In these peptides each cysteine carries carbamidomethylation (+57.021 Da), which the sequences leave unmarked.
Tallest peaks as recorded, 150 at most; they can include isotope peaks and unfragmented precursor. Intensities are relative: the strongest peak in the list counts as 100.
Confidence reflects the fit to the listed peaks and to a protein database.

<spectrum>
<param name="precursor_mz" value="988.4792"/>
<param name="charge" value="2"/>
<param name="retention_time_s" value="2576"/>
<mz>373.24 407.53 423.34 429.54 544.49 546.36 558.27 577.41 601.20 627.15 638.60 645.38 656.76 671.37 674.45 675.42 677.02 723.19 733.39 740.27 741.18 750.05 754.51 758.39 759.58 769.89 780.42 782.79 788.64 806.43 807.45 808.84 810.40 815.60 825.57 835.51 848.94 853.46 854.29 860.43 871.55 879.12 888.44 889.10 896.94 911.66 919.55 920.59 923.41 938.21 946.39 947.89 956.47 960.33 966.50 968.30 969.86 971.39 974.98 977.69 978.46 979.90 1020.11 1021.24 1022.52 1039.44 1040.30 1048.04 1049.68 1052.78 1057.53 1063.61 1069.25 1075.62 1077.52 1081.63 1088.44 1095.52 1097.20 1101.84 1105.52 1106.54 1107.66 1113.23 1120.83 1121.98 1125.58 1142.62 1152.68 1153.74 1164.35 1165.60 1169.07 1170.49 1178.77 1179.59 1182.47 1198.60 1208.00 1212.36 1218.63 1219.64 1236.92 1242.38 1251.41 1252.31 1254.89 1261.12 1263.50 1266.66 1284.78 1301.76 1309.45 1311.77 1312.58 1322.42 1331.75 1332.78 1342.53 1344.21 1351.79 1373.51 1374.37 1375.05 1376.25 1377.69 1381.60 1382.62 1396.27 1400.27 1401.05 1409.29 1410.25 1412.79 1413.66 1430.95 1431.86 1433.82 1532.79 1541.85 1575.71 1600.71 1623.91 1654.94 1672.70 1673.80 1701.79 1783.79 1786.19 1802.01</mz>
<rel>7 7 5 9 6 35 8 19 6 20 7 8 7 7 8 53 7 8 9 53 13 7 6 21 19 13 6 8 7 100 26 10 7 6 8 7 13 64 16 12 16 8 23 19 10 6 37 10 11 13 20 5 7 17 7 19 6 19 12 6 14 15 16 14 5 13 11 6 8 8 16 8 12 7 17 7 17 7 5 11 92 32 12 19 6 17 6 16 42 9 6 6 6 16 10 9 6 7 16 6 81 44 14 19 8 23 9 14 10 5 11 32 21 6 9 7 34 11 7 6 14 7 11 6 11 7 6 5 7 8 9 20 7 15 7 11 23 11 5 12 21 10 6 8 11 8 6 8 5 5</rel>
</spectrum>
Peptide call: TVAEDEIIDALMEEIER
Confidence: confident, 99%
Formula: C83H138N20O33S; Theoretical neutral mass: 1974.9456 Da; Matched intensity: 39%; Cleavages seen: 11 of 16; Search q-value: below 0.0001; Source protein: 4-hydroxy-3-methylbut-2-en-1-yl diphosphate synthase (flavodoxin) (ispG, A0ABT5UJ45); Residues: 337-353; Organism: Eubacterium limosum; Observed mass: 1974.944 Da; Order not shown by the fragments: A3-E4, D5-E6, D9-A10, E14-E16
Fragment ions: a4 373.24 | y4 546.36 | b6 645.38 | y5 675.42 | b7 758.39 | y6 806.43 | y6 M+1 807.45 | b8 871.55 | y15 2+ 888.44 | y7 919.55 | y7 M+1 920.59 | y16 2+ 938.21 | b10 1057.53 | y9 1105.52 | y9 M+1 1106.54 | a11 1142.62 | b11-H2O 1152.68 | b11-H2O M+1 1153.74 | y10 1218.63 | y10 M+1 1219.64 | b12 1301.76 | y11 1331.75 | y11 M+1 1332.78 | b13-H2O 1412.79 | b13-H2O M+1 1413.66 | b14-H2O 1541.85 | y13 1575.71 | b15-H2O 1654.94 | b16-H2O 1783.79 | b16 1802.01

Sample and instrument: The sample was obtained from Eubacterium limosum. Recorded for this sample: strain: ATCC 8486; material: cells; medium: defined medium with 50 mM proline betaine; treatment: growth substrate proline betaine. The enzyme used for digestion was trypsin. Spectrometer: Orbitrap Fusion. Low-resolution MS/MS; allow 0.5 m/z on fragment masses.